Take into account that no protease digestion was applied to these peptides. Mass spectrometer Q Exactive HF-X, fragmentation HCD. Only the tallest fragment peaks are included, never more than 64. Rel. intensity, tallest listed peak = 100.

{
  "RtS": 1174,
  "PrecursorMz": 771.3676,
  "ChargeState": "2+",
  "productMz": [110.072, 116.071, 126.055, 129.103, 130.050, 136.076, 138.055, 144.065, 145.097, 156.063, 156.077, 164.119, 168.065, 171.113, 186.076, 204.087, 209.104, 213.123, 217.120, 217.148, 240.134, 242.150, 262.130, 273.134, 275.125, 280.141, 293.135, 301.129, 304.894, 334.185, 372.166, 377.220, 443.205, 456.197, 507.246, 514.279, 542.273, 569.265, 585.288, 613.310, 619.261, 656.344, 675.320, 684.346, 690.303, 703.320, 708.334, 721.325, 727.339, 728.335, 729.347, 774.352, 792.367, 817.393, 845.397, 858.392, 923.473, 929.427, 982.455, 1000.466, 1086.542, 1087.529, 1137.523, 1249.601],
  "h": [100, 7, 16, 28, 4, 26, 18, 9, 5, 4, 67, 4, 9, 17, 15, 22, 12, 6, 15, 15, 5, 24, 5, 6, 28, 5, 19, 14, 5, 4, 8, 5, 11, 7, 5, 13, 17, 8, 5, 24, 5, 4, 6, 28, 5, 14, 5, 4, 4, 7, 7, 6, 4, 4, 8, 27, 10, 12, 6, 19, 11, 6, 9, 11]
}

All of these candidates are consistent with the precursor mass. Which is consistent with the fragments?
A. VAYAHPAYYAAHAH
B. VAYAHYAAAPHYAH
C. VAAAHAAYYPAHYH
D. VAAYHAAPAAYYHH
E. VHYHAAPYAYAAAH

D - VAAYHAAPAAYYHH. Tally of matched b and y ions: 6 for A, 6 for B, 5 for C, 18 for D and 1 for E.

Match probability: 99%
Matched peaks:
m/z 110.072: immonium H
m/z 136.076: immonium Y
m/z 156.077: y1
m/z 171.113: b2
m/z 209.104: internal HA
m/z 240.134: internal AAP
m/z 242.150: b3
m/z 273.134: internal YH-CO
m/z 275.125: y2-H2O
m/z 280.141: internal HAA
m/z 293.135: y2
m/z 301.129: internal YH
m/z 372.166: internal AYH
m/z 443.205: internal AAYH
m/z 456.197: y3
m/z 514.279: a5
m/z 542.273: b5
m/z 569.265: y10^2+
m/z 613.310: b6
m/z 619.261: y4
m/z 684.346: b7
m/z 690.303: y5
m/z 703.320: internal PAAYYH
m/z 858.392: y7
m/z 923.473: b10
m/z 929.427: y8
m/z 1000.466: y9
m/z 1086.542: b11
m/z 1137.523: y10
m/z 1249.601: b12